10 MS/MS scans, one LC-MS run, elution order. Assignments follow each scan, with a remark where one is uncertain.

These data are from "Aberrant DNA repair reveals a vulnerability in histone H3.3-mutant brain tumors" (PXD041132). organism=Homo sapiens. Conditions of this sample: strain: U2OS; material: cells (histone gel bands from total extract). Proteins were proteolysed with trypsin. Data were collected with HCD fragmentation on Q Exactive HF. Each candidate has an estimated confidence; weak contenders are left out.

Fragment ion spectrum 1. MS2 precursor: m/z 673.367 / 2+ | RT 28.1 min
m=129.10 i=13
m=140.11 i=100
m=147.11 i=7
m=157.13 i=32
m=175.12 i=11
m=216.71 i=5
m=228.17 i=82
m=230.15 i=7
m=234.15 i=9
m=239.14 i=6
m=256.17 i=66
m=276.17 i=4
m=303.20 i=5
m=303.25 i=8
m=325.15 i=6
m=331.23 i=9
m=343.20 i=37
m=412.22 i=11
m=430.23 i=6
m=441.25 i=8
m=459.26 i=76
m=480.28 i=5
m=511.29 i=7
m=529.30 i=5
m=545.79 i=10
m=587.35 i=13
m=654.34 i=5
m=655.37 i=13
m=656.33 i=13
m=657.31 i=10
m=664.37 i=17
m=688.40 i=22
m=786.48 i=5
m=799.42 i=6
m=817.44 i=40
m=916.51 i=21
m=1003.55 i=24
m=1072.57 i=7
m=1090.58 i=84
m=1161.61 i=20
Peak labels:
1090.58	y(11)
228.17	a(2)
459.26	y(5)
256.17	b(2)
817.44	y(8)
343.20	b(3)
157.13	a(1)
1003.55	y(10)
688.40	y(7)
916.51	y(9)
1161.61	y(12)
664.37	parent-H2O 2+
587.35	y(6)
129.10	y(1)-H2O
412.22	b(4)-H2O
545.79	y(11) 2+
234.15	y(2)
441.25	y(5)-H2O
1072.57	y(11)-H2O
147.11	y(1)
511.29	b(5)-H2O
230.15	int TK
430.23	b(4)
239.14	b(2)-NH3
529.30	b(5)
Putative IDs:
1. K[+56.0262]ASSVETKPGASK, 0.85
Intensity explained: 75% | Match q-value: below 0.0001 | Protein match: Histone H1.1 (H1-1, Q02539) | Location: 113-125 | Observed mass: 1344.719 Da

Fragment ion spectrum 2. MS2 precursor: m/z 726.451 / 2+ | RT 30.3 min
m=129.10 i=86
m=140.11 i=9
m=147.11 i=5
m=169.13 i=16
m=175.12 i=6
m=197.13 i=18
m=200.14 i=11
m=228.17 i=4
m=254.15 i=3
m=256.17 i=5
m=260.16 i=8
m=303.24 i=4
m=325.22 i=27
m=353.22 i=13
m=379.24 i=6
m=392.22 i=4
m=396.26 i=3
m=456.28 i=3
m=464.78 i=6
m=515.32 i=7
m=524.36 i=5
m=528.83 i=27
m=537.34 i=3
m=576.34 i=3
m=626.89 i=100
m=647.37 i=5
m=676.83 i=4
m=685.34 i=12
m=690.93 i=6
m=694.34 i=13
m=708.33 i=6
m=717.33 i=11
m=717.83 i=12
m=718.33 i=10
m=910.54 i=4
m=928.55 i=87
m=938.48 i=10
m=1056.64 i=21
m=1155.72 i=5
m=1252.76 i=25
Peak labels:
626.89	y(11) 2+
928.55	y(8)
129.10	y(1)-H2O
325.22	int KPV
528.83	y(9) 2+
1252.76	y(11)
1056.64	y(9)
197.13	int PV
169.13	int PV-CO
353.22	int PK[+56.0262]A
200.14	b(2)
379.24	b(4)-NH3
690.93	y(12) 2+
464.78	y(8) 2+
524.36	b(5)
147.11	y(1)
256.17	int K[+56.0262]A
1155.72	y(10)
647.37	y(6)
910.54	y(8)-H2O
392.22	y(4)
228.17	int VK
537.34	int PK[+56.0262]AK[+56.0262]
396.26	b(4)
576.34	y(5)
Putative IDs:
1. AKPVKPK[+56.0262]AK[+56.0262]SSAK, 0.85
Intensity explained: 81% | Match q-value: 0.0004 | Protein match: Histone H1.0 (H1-0, P07305) | Location: 176-188 | Observed mass: 1450.887 Da

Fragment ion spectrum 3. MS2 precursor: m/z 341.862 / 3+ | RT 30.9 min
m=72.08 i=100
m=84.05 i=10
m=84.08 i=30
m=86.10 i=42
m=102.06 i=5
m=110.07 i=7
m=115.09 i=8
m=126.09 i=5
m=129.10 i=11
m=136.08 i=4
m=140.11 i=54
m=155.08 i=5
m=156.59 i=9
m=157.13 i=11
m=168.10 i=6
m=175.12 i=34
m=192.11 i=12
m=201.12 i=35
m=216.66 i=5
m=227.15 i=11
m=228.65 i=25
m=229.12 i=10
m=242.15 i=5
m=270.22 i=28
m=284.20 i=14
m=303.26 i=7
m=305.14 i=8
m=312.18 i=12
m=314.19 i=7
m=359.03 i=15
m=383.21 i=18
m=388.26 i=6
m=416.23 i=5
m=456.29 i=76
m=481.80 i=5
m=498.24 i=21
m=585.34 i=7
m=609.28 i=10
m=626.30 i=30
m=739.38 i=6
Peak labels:
72.08	immonium V
86.10	immonium L/I
175.12	y(1)
626.30	y(5)
498.24	y(4)
383.21	y(3)
284.20	b(2)
312.18	y(2)
192.11	y(3) 2+
609.28	y(5)-NH3
84.05	immonium Q-NH3
156.59	y(2) 2+
305.14	y(5)-NH3 2+
110.07	immonium H
739.38	y(6)
242.15	int IQ
416.23	b(7)-NH3 2+
Putative IDs:
1. VK[+56.0262]IQDAHR as its M+1 isotope, 0.90
Intensity explained: 48% | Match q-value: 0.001 | Protein match: WD repeat-containing protein 1 (WDR1, O75083) | Location: 568-575 | Observed mass: 1022.564 Da (M+1 peak)

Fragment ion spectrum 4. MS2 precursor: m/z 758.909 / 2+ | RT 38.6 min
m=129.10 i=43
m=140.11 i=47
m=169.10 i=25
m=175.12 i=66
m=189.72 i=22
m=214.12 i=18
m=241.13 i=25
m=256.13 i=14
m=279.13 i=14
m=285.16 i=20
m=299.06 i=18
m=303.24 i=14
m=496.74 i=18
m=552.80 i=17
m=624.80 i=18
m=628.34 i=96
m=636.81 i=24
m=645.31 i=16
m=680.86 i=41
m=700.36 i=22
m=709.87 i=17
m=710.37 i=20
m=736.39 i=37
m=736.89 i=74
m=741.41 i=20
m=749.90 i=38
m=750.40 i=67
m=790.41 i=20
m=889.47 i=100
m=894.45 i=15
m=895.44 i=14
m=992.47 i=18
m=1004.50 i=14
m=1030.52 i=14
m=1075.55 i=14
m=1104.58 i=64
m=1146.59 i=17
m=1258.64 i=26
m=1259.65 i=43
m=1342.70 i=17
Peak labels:
889.47	y(8)
628.34	b(6)
750.40	parent-NH3 2+
175.12	y(1)
1259.65	y(12)
749.90	parent-H2O 2+
241.13	b(2)-NH3
710.37	b(7)-NH3
790.41	y(7)
1342.70	b(13)
1146.59	y(11)
1004.50	y(9)
1075.55	y(10)
Putative IDs:
1. TRLAADVGK[+56.0262]SGTER, 0.85
Intensity explained: 44% | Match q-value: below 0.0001 | Protein match: ADP/ATP translocase 3 (SLC25A6, P12236) | Location: 139-152 | Observed mass: 1515.803 Da

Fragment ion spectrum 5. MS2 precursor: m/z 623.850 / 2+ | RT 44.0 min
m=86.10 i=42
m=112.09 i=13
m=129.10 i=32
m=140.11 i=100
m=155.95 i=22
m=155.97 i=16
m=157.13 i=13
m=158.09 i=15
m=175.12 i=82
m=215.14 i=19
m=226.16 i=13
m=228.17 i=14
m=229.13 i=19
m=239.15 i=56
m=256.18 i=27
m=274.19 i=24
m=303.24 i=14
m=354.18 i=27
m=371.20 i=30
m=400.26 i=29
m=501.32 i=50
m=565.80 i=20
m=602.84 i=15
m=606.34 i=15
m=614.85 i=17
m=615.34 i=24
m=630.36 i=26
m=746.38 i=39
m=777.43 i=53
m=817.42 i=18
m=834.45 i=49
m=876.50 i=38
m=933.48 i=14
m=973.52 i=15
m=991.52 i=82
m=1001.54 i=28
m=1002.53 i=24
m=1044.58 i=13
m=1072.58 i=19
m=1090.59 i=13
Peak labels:
175.12	y(1)
991.52	y(8)
239.15	b(2)-NH3
777.43	y(6)
501.32	y(4)
746.38	b(6)
876.50	y(7)
371.20	b(3)
1001.54	b(8)
354.18	b(3)-NH3
256.18	b(2)
630.36	y(5)
615.34	parent-NH3 2+
565.80	y(9)-NH3 2+
229.13	y(2)-NH3
1072.58	b(9)
817.42	b(7)
614.85	parent-H2O 2+
158.09	y(1)-NH3
973.52	y(8)-H2O
1044.58	a(9)
112.09	immonium R-NH3
Putative IDs:
1. VRDVFEAK[+56.0262]AR, 0.90
Intensity explained: 60% | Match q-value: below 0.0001 | Protein match: Inosine-5'-monophosphate dehydrogenase 2 (IMPDH2, P12268) | Location: 127-136 | Observed mass: 1245.685 Da

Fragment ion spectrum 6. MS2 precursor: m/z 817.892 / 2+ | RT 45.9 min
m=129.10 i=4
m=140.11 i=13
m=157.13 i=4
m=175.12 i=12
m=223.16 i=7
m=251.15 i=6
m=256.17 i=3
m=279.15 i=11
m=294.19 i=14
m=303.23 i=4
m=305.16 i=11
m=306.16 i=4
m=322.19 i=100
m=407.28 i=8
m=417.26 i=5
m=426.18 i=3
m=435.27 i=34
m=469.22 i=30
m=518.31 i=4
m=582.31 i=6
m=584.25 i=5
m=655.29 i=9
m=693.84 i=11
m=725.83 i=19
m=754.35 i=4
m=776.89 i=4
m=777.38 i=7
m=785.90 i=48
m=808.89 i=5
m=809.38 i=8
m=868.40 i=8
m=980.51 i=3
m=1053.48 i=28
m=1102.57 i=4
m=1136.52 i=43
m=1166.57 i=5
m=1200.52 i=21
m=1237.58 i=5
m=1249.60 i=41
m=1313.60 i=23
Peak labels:
322.19	b(2)
785.90	parent-CH4SO 2+
1136.52	y(10)-CH4SO
1249.60	y(11)-CH4SO
435.27	b(3)
469.22	y(3)
1053.48	y(9)
1313.60	y(11)
1200.52	y(10)
725.83	y(12) 2+
294.19	a(2)
175.12	y(1)
305.16	b(2)-NH3
693.84	y(12)-CH4SO 2+
655.29	y(5)
868.40	y(7)
809.38	parent-NH3 2+
407.28	a(3)
223.16	int HI-CO
582.31	b(4)
251.15	int HI
1166.57	b(10)
584.25	y(4)
417.26	b(3)-H2O
808.89	parent-H2O 2+
157.13	a(1)
306.16	y(2)
518.31	b(4)-CH4SO
1102.57	b(10)-CH4SO
980.51	b(8)
Putative IDs:
1. K[+56.0262]HIM[+15.9949]GQNVADYMR, 0.85
Intensity explained: 90% | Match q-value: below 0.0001 | Protein match: Large ribosomal subunit protein uL18 (RPL5, P46777) | Location: 197-209 | Observed mass: 1633.769 Da

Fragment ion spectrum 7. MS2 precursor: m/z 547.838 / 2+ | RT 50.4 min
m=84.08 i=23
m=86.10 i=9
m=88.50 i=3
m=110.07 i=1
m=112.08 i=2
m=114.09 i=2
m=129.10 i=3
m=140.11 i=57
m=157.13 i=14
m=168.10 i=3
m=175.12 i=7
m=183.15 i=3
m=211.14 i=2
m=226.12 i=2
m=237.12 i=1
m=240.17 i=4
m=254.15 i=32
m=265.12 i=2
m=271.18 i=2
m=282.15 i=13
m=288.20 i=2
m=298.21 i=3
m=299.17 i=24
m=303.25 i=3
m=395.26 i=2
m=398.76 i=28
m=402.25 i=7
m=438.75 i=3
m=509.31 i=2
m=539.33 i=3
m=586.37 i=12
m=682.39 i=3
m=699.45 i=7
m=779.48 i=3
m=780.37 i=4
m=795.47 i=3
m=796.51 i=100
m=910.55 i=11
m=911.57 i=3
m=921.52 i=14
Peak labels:
796.51	y(6)
398.76	y(6) 2+
299.17	b(2)
157.13	a(1)
282.15	b(2)-NH3
586.37	y(4)
910.55	y(7)
86.10	immonium L/I
402.25	y(3)
699.45	y(5)
175.12	y(1)
779.48	y(6)-NH3
539.33	parent-NH3 2+
183.15	int PL-CO
298.21	int LK[+56.0262]
395.26	int PLK[+56.0262]
211.14	int PL
509.31	b(4)
288.20	y(2)
271.18	a(2)
Putative IDs:
1. K[+56.0262]NPLK[+56.0262]NLR, 0.80
2. [+56.0262]-KNPLK[+56.0262]NLR, 0.10
The site of the modification is ambiguous.
Protein match: Large ribosomal subunit protein uL4 (RPL4, P36578) | Location: 316-323 | Observed mass: 1093.661 Da

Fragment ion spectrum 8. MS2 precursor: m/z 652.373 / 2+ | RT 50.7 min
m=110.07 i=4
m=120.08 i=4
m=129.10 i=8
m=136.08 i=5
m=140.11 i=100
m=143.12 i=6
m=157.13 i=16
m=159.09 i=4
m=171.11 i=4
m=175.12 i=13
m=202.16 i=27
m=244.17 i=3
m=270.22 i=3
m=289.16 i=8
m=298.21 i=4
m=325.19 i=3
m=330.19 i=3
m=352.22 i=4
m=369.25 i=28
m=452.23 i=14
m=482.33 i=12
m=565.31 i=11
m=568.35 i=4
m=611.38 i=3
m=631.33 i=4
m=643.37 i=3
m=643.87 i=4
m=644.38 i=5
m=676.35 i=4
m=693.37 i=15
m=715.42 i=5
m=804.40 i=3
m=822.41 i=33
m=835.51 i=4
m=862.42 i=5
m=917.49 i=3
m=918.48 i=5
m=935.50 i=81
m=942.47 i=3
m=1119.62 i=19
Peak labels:
935.50	y(7)
822.41	y(6)
369.25	b(2)
1119.62	y(8)
157.13	a(1)
693.37	y(5)
452.23	y(3)
175.12	y(1)
482.33	b(3)
565.31	y(4)
289.16	y(2)
136.08	immonium Y
644.38	parent-H2O 2+ 2nd isotope
298.21	int K[+56.0262]L
352.22	b(2)-NH3
643.87	parent-H2O 2+ isotope
676.35	y(5)-NH3
643.37	parent-H2O 2+
611.38	b(4)
804.40	y(6)-H2O
917.49	y(7)-H2O
270.22	int K[+56.0262]L-CO
Putative IDs:
1. K[+56.0262]K[+56.0262]LEQLYNR, 0.85
2. [+56.0262]-KK[+56.0262]LEQLYNR, 0.05
The site of the modification is ambiguous.
Intensity explained: 60% | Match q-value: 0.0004 | Protein match: DCN1-like protein 1 (DCUN1D1, Q96GG9) | Location: 63-71 | Observed mass: 1302.731 Da

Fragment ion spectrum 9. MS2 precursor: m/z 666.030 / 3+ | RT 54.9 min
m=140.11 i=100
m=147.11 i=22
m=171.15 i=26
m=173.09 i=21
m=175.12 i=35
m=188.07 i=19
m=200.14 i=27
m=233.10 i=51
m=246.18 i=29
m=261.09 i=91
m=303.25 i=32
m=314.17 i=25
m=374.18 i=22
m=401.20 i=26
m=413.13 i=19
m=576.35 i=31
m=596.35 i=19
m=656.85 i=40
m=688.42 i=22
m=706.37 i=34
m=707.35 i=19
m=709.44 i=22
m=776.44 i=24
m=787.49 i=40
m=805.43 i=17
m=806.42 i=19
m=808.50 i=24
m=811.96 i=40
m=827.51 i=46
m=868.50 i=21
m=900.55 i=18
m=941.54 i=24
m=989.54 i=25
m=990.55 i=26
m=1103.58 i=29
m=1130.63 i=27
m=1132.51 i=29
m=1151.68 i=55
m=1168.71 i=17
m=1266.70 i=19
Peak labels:
261.09	b(2)
1151.68	y(10)
233.10	a(2)
827.51	y(7)
811.96	y(14) 2+
576.35	y(10) 2+
246.18	y(2)
401.20	int TK[+56.0262]D
314.17	int EIA
941.54	y(8)
776.44	y(13) 2+
374.18	b(3)
147.11	y(1)
868.50	y(15) 2+
1266.70	y(11)
Putative IDs:
1. MEIATK[+56.0262]DPLNPIKQDVK, 0.90
Intensity explained: 43% | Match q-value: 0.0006 | Protein match: Inorganic pyrophosphatase (PPA1, Q15181) | Location: 58-74 | Observed mass: 1995.068 Da

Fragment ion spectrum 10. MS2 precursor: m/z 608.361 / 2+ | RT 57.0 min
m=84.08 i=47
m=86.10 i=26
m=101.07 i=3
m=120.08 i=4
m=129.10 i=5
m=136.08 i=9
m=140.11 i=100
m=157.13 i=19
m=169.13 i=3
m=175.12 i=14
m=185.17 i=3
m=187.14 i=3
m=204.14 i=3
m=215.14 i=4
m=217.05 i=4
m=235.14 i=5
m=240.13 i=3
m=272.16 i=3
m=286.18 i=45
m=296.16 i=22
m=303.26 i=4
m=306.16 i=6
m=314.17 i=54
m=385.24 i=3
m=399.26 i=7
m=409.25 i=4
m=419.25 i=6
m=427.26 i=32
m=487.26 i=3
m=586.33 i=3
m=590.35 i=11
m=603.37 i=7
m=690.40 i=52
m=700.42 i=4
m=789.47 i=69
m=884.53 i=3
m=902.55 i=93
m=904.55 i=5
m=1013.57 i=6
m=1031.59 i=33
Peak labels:
902.55	y(7)
789.47	y(6)
314.17	b(2)
690.40	y(5)
286.18	a(2)
1031.59	y(8)
427.26	b(3)
86.10	immonium L/I
296.16	b(2)-H2O
157.13	a(1)
175.12	y(1)
603.37	y(4)
399.26	a(3)
419.25	y(3)
306.16	y(2)
409.25	b(3)-H2O
272.16	int SK[+56.0262]
385.24	int SK[+56.0262]L
Putative IDs:
1. K[+56.0262]EIVSK[+56.0262]LMR, 0.90
Intensity explained: 68% | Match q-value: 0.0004 | Protein match: tRNA (guanine(37)-N(1))-methyltransferase (TRMT5, Q32P41) | Location: 103-111 | Observed mass: 1214.707 Da